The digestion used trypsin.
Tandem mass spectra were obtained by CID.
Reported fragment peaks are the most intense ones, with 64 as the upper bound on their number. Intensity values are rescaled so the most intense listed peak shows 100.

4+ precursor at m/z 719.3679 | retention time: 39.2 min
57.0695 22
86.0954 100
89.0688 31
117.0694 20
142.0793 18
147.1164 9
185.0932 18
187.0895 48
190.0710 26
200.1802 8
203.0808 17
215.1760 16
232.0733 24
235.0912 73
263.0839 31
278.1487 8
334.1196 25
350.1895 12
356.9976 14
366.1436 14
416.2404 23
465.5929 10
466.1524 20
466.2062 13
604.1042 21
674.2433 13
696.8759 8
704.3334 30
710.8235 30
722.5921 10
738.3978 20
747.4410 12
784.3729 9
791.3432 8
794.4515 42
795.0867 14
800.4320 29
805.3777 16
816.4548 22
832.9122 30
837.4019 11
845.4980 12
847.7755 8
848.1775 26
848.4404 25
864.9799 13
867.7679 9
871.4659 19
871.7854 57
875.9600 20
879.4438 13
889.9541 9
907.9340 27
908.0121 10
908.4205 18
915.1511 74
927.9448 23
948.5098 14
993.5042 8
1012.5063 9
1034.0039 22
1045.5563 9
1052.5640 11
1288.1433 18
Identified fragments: no assignments
Candidate: not identified
Measured neutral mass: 2873.442 Da